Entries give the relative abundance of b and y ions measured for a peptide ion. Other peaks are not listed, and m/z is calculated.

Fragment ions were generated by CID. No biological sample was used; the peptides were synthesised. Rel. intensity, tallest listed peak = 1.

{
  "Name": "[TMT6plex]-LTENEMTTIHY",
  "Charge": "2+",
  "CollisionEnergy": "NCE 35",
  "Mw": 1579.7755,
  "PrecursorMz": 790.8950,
  "mzs": [319.140, 343.254, 432.224, 533.272, 573.345, 634.320, 687.387, 700.358, 765.360, 816.430, 947.471, 1008.445, 1048.518, 1149.566, 1238.536, 1262.650],
  "intensities": [0.240, 0.030, 0.030, 0.020, 0.060, 0.050, 0.030, 1.000, 0.040, 0.170, 0.090, 0.030, 0.090, 0.170, 0.030, 0.470],
  "ann": ["y2", "b1", "y3", "y4", "b3", "y5", "b4", "b10^2", "y6", "b5", "b6", "y8", "b7", "b8", "y10", "b9"]
}

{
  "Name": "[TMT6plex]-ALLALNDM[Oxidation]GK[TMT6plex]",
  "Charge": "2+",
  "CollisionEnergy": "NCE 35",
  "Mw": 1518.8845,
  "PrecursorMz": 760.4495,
  "mzs": [301.207, 414.291, 527.375, 580.333, 598.413, 711.497, 809.402, 922.487, 940.567, 993.524, 1106.608],
  "intensities": [0.167, 0.333, 0.500, 0.500, 0.500, 0.500, 0.333, 0.333, 1.000, 0.500, 0.167],
  "ann": ["b1", "b2", "b3", "y3", "b4", "b5", "y5", "y6", "b7", "y7", "y8"]
}

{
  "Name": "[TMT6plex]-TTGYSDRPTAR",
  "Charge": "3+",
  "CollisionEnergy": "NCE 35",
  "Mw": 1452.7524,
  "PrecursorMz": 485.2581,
  "mzs": [175.119, 222.632, 246.156, 300.682, 331.218, 347.204, 358.196, 401.712, 432.266, 444.257, 489.287, 505.759, 511.754, 554.285, 562.278, 600.358, 604.809, 640.328, 652.350, 739.382, 854.409],
  "intensities": [0.210, 0.040, 0.030, 1.000, 0.060, 0.060, 0.040, 0.030, 0.130, 0.780, 0.130, 0.390, 0.050, 0.020, 0.110, 0.060, 0.210, 0.570, 0.290, 0.100, 0.440],
  "ann": ["y1", "y4^2", "y2", "y5^2", "b1", "y3", "y6^2", "y7^2", "b2", "y4", "b3", "b7^2", "y9^2", "b8^2", "y10^2", "y5", "b9^2", "b10^2", "b4", "b5", "b6"]
}

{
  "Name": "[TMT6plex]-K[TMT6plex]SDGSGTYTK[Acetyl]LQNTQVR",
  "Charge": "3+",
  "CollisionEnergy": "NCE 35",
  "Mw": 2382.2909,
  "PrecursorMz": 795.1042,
  "mzs": [274.187, 294.218, 337.734, 395.247, 402.246, 423.758, 429.743, 467.274, 495.785, 503.294, 514.796, 546.308, 565.320, 587.428, 617.337, 627.840, 646.852, 674.460, 678.364, 725.886, 745.395, 763.417, 789.487, 797.913, 819.959, 846.509, 858.479, 883.988, 933.541, 941.010, 990.562, 991.533, 1028.585, 1055.563, 1091.610, 1105.097, 1129.632, 1254.673, 1292.696, 1355.721, 1393.743, 1450.765, 1525.826, 1594.818, 1638.910],
  "intensities": [0.030, 0.030, 0.020, 1.000, 0.060, 0.040, 0.010, 0.070, 0.130, 0.140, 0.030, 0.300, 0.020, 0.050, 0.310, 0.420, 0.020, 0.020, 0.350, 0.020, 0.630, 0.950, 0.080, 0.010, 0.450, 0.020, 0.580, 0.350, 0.060, 0.200, 0.050, 0.100, 0.270, 0.130, 0.080, 0.310, 0.250, 0.060, 0.070, 0.080, 0.020, 0.020, 0.010, 0.130, 0.010],
  "ann": ["y2", "b1^2", "b2^2", "b3^2", "y3", "b4^2", "y7^2", "b5^2", "b6^2", "y4", "y8^2", "b7^2", "y9^2", "b1", "y5", "b8^2", "y10^2", "b2", "b9^2", "y12^2", "y6", "b10^2", "b3", "y14^2", "b11^2", "b4", "y7", "b12^2", "b5", "b13^2", "b6", "b14^2", "y8", "b15^2", "b7", "b16^2", "y9", "b8", "y10", "b9", "y11", "y12", "b10", "y14", "b11"]
}

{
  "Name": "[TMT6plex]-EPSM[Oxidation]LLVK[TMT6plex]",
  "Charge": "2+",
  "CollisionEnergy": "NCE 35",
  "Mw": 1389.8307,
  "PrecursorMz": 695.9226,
  "mzs": [359.213, 376.276, 456.266, 475.344, 516.820, 543.298, 588.428, 701.512, 803.417, 848.548, 916.501, 935.580, 1015.570, 1032.632],
  "intensities": [1.000, 0.460, 0.020, 0.270, 0.120, 0.050, 0.170, 0.070, 0.080, 0.020, 0.130, 0.010, 0.210, 0.810],
  "ann": ["b1", "y1", "b2", "y2", "y7^2", "b3", "y3", "y4", "b5", "y5", "b6", "y6", "b7", "y7"]
}

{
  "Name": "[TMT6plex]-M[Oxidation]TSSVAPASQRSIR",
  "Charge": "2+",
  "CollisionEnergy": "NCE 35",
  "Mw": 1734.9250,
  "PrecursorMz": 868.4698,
  "mzs": [288.203, 375.235, 377.206, 457.762, 478.253, 531.336, 542.815, 565.285, 586.331, 629.847, 652.317, 659.395, 680.371, 681.356, 724.872, 746.427, 751.386, 781.414, 817.464, 822.423, 914.517, 985.554, 990.513, 1077.545, 1084.622, 1171.654, 1205.603, 1258.686, 1359.734, 1361.704, 1448.736, 1561.821],
  "intensities": [0.156, 0.250, 0.062, 0.031, 0.094, 0.062, 0.094, 0.094, 0.250, 1.000, 0.062, 0.125, 0.219, 0.125, 0.125, 0.125, 0.250, 0.562, 0.094, 0.781, 0.625, 0.375, 0.031, 0.062, 0.094, 0.219, 0.062, 0.125, 0.156, 0.094, 0.094, 0.500],
  "ann": ["y2", "y3", "b1", "y8^2", "b2", "y4", "y10^2", "b3", "y11^2", "y12^2", "b4", "y5", "y13^2", "b11^2", "b12^2", "y6", "b5", "b13^2", "y7", "b6", "y8", "y9", "b8", "b9", "y10", "y11", "b10", "y12", "y13", "b11", "b12", "b13"]
}

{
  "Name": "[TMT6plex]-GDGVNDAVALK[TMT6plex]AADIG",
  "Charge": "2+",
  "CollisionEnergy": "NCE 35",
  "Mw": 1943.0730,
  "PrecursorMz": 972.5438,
  "mzs": [402.219, 459.240, 558.308, 672.351, 749.935, 771.938, 785.454, 787.378, 803.482, 820.972, 829.452, 858.415, 878.486, 916.567, 935.028, 957.484, 987.604, 1028.521, 1086.672, 1141.605, 1157.709, 1272.736, 1386.779, 1542.869],
  "intensities": [0.080, 0.010, 0.020, 0.020, 0.140, 0.020, 0.100, 0.250, 0.050, 0.100, 0.030, 0.050, 1.000, 0.030, 0.190, 0.040, 0.050, 0.050, 0.020, 0.040, 0.160, 0.010, 0.030, 0.070],
  "ann": ["b2", "b3", "b4", "b5", "b11^2", "y14^2", "b12^2", "b6", "y6", "b13^2", "y15^2", "b7", "b14^2", "y7", "b15^2", "b8", "y8", "b9", "y9", "b10", "y10", "y11", "y12", "y14"]
}